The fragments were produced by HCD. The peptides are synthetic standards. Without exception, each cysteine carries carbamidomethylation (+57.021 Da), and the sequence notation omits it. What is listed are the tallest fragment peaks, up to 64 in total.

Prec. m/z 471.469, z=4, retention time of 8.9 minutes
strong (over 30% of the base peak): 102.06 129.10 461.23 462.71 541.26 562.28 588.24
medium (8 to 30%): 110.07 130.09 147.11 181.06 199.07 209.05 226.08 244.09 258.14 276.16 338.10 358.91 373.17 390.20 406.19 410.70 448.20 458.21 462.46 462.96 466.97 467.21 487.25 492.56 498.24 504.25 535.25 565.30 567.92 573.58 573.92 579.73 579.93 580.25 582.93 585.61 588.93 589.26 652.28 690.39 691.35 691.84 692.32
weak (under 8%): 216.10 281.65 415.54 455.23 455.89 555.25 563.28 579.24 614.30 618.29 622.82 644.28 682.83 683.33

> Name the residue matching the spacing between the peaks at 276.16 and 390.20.
The peaks are 114.04 apart, matching asparagine (N) with residue mass 114.04.

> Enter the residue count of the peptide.
It contains 16 residues.

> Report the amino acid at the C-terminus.
K, lysine.

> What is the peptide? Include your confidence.
ENEEHDRPADKTANEK (high, 99%)

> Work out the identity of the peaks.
{"y1": 147.11, "y2": 276.16, "y3": 390.20, "y4": 461.23, "y5": 562.28, "y5++": 281.65, "y6": 690.39, "y9++": 487.25, "y10++": 565.30, "y11++": 622.82, "y11+++": 415.54, "y12++": 691.35, "y13+++": 504.25, "b2": 244.09, "y1-H2O": 129.10, "y1-NH3": 130.09, "y2-H2O": 258.14, "y3-NH3": 373.17, "y11-NH3++": 614.30, "y12-NH3++": 682.83, "b2-H2O": 226.08, "b10-H2O++": 588.24, "b11-H2O++": 652.28, "a1": 102.06, "a2": 216.10, "prec-H2O++++": 466.97, "prec-NH3++++": 467.21, "imm H": 110.07, "y12-NH3++ isotope": 683.33}